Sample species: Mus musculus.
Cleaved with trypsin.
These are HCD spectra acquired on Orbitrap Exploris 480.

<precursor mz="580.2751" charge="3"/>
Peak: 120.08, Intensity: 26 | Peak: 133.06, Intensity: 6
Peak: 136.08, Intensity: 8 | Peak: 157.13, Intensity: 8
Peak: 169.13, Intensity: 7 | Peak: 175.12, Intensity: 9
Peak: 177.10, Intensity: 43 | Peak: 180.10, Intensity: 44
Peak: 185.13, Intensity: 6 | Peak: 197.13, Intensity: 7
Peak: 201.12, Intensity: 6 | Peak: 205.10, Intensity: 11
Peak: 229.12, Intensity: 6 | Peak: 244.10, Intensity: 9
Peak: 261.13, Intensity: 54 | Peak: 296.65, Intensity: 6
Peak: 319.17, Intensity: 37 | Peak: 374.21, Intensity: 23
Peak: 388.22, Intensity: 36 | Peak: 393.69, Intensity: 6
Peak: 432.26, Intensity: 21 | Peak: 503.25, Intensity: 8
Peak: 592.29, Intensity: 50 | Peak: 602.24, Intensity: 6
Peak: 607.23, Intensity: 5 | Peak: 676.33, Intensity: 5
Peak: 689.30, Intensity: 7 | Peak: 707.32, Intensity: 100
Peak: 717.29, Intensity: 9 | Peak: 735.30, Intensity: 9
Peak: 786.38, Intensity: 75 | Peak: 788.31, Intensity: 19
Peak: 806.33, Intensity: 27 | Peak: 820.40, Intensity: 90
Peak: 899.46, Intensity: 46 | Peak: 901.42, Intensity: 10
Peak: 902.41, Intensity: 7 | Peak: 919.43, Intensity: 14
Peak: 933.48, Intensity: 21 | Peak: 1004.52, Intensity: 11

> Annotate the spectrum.
y6+	707.32
y7+	820.40
y5+	592.29
a2+	177.10
y3+	319.17
b8+	806.33
imm. F	120.08
y8+	933.48
y4+	432.26
b9+	919.43
y9+	1004.52
b2+	205.10
b7+	735.30
y1+	175.12
b7-H2O+	717.29
int. AI-CO	157.13
y6-H2O+	689.30
int. AI	185.13
int. ID	229.12
int. ID-CO	201.12
y5++	296.65
b6+	607.23

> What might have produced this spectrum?
#1 GFGTDEQAIIDC(cam)LGSR 99%
Probably mixed in: IM(ox)LPWDPSGK (2+, m/z 580.30): b2+ 261.13, b3+ 374.21, y4+ 388.22, y5+ 503.25, y7+ 786.38, y8+ 899.46